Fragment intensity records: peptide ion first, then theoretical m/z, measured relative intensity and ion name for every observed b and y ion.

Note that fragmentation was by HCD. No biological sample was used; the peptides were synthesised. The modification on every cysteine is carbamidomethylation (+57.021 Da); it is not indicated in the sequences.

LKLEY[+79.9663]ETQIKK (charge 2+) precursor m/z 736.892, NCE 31
147.113,16 <y1>
242.186,61 <b2>
275.208,31 <y2>
355.270,24 <b3>
388.292,12 <y3>
484.313,8 <b4>
495.239,2 <y7²⁺>
516.350,7 <y4>
559.760,3 <y8²⁺>
616.302,45 <y9²⁺>
617.398,13 <y5>
680.350,58 <y10²⁺>
727.343,8 <b5>
746.441,10 <y6>
856.385,7 <b6>
989.470,31 <y7>
1085.491,24 <b8>
1118.513,41 <y8>
1198.576,25 <b9>
1231.597,100 <y9>
1326.671,4 <b10>

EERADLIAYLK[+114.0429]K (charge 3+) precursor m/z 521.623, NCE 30
147.113,2 <y1>
301.132,2 <b5²⁺>
333.203,4 <y4²⁺>
357.674,5 <b6²⁺>
368.721,4 <y5²⁺>
389.251,26 <y2>
414.217,2 <b7²⁺>
449.735,2 <b8²⁺>
502.335,30 <y3>
601.258,30 <b5>
665.398,41 <y4>
714.342,100 <b6>
736.435,64 <y5>
827.426,30 <b7>
849.519,3 <y6>
898.463,18 <b8>
1061.526,3 <b9>

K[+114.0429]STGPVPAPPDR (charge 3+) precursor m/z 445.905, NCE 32
175.119,35 <y1>
242.629,50 <y4²⁺>
290.146,2 <y2>
293.153,3 <b5²⁺>
326.674,18 <y6²⁺>
330.177,2 <b2>
387.199,20 <y3>
391.214,3 <b7²⁺>
431.225,4 <b3>
484.251,100 <y4>
488.246,73 <b4>
555.289,25 <y5>
585.299,11 <b5>
652.341,92 <y6>
684.367,33 <b6>

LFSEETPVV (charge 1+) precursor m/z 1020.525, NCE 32
217.155,14 <y2>
261.160,31 <b2>
314.207,100 <y3>
348.192,18 <b3>
415.255,41 <y4>
477.234,11 <b4>
606.277,12 <b5>
707.325,16 <b6>
804.377,4 <b7>

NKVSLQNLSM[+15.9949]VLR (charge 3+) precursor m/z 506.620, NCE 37
175.119,37 <y1>
267.657,2 <y4²⁺>
271.668,2 <b5²⁺>
288.203,23 <y2>
311.173,7 <y5²⁺>
335.698,2 <b6²⁺>
342.214,29 <b3>
367.715,1 <y6²⁺>
387.271,39 <y3>
392.719,3 <b7²⁺>
429.246,38 <b4>
449.261,1 <b8²⁺>
534.307,34 <y4>
542.330,39 <b5>
621.339,100 <y5>
734.423,12 <y6>
784.431,42 <b7>
848.466,12 <y7>

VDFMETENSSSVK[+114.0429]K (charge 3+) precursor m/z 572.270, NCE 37
147.113,22 <y1>
215.103,39 <b2>
362.171,23 <b3>
389.251,100 <y2>
488.319,15 <y3>
575.351,35 <y4>
662.383,34 <y5>
749.415,29 <y6>
863.458,27 <y7>
992.501,9 <y8>
1093.548,14 <y9>
1222.591,8 <y10>

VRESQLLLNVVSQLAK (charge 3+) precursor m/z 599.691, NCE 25
147.113,5 <y1>
218.150,7 <y2>
256.177,1 <b2>
300.659,3 <b5²⁺>
331.234,4 <y3>
357.201,22 <b6²⁺>
372.734,2 <y7²⁺>
413.743,34 <b7²⁺>
429.756,4 <y8²⁺>
459.293,5 <y4>
470.285,21 <b8²⁺>
486.298,9 <y9²⁺>
527.306,25 <b9²⁺>
546.325,40 <y5>
576.840,43 <b10²⁺>
599.382,9 <y11²⁺>
600.310,19 <b5>
626.375,2 <b11²⁺>
645.393,100 <y6>
713.394,55 <b6>
733.920,1 <b13²⁺>
744.461,26 <y7>
790.462,2 <b14²⁺>
826.478,64 <b7>
858.504,65 <y8>
939.562,20 <b8>
971.588,27 <y9>
1053.605,16 <b9>
1084.672,3 <y10>
1152.674,3 <b10>